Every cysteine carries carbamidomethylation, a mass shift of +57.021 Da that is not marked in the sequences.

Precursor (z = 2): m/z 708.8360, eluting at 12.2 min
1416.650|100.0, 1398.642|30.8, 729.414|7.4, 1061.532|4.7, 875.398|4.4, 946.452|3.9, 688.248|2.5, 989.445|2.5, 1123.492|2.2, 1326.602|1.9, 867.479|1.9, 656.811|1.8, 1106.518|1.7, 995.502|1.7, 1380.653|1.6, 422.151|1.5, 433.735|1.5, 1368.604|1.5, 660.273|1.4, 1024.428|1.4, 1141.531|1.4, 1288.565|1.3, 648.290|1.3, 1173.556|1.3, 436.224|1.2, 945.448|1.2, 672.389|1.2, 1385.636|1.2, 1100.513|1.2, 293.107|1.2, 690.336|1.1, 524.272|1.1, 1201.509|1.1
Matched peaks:
672.389 → y6
729.414 → y7 +G
433.735 → y8^2 +H
995.502 → y9 +E
293.107 → b2 +EY
422.151 → b3 +E
688.248 → b5 +EH
1024.428 → b9-18
1123.492 → b10-18
1416.650 → p
First choice: EYEEHGPSIVEK
Confidence: 90%
Precursor mass error: +0.4 ppm | Intensity explained: 63% | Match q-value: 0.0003 | Protein match: Actin (PDIGIT_LOCUS11971, A0A9W4UMS0) | Location: 454-465 | Residues whose order the peaks leave open: E1-Y2, P7-K12

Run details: Species: Periconia digitata. Sample details: strain: Y3 (CNCM I-4278); material: mycelium. Cleavage enzyme: trypsin. Instrument: timsTOF Pro.